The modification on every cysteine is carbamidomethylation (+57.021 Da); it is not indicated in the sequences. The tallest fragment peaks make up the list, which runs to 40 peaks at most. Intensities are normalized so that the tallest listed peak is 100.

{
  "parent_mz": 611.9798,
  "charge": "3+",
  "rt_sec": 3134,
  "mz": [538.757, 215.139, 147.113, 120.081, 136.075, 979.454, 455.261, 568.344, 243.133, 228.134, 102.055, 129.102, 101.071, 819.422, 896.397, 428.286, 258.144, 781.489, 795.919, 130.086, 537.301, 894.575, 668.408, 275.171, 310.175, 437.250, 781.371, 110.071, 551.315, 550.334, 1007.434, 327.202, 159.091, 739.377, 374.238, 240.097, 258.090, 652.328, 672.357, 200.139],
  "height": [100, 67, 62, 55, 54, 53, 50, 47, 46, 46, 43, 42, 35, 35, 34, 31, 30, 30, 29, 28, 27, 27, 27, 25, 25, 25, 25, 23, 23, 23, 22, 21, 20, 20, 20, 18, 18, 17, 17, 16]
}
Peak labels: 147.11 is y1, 275.17 is y2, 374.24 is y3, 537.30 is y4, 652.33 is y5, 781.37 is y6, 896.40 is y7, 228.13 is b2, 327.20 is b3, 455.26 is b4, 568.34 is b5, 129.10 is y1-18, 130.09 is y1-17, 258.14 is y2-17, 1007.43 is y8-17, 310.18 is b3-17, 437.25 is b4-18, 550.33 is b5-18, 551.32 is b5-17, 101.07 is a1, 200.14 is a2, 215.14 is int. LE-28, 243.13 is int. LE, 102.06 is E immonium, 136.08 is Y immonium
Best candidate: QVVQILEQDEDYVQK
P(correct): 99%
PTMs: none | Molecular formula: C80H128N20O29 | Calculated mass: 1832.9156 Da | Intensity explained: 63% | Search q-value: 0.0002 | Protein: Nucleobindin-2-like (LOC116300255, A0A6P8IEY0) | Protein positions: 48-62 | Measured neutral mass: 1832.918 Da

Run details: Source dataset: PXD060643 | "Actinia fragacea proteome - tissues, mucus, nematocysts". The sample under study is from Actinia fragacea. Sample conditions: extract: SDT buffer protein extract, trypsin digest. Digest: trypsin. The data come from Q Exactive HF.